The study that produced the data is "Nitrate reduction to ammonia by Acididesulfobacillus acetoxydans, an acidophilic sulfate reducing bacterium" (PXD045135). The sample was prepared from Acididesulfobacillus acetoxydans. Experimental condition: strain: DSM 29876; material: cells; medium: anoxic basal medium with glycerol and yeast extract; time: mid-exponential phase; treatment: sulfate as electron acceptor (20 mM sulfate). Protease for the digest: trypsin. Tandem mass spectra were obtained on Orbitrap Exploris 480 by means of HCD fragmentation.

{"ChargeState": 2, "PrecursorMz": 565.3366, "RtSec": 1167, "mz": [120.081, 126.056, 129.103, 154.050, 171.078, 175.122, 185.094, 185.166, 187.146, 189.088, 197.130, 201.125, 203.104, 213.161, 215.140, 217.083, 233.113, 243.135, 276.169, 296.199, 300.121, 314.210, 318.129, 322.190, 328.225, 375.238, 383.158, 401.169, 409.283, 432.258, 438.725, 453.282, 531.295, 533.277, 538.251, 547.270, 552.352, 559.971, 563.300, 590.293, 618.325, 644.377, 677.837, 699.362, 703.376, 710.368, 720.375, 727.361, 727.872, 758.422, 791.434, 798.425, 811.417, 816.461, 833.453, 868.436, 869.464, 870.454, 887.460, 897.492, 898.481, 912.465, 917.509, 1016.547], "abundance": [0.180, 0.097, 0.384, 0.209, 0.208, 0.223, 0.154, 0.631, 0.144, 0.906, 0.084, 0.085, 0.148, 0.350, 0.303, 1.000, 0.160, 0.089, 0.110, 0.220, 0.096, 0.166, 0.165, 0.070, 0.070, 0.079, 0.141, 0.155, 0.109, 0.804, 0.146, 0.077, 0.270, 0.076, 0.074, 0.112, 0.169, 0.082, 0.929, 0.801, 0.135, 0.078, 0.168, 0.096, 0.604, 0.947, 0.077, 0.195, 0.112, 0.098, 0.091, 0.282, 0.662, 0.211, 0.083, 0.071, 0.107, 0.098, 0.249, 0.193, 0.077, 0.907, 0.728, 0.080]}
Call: IVTLIGSNGAGK - tentative or IVTLLGSNGAGK - speculative
Precursor neutral mass: 1128.659 Da
Peak assignments for the leading candidate: 533.277 = y6, 590.293 = y7, 703.376 = y8, 816.461 = y9, 917.509 = y10, 213.161 = b2, 314.210 = b3, 129.103 = y1-H2O, 296.199 = b3-H2O, 409.283 = b4-H2O, 185.166 = a2, 328.225 = int TLI
Likely interfering peptide: SETTFMGVTR, charge 2, m/z 564.78; its peaks: 175.122 = y1, 217.083 = b2, 276.169 = y2, 318.129 = b3, 375.238 = y3, 432.258 = y4, 563.300 = y5, 710.368 = y6, 811.417 = y7, 912.465 = y8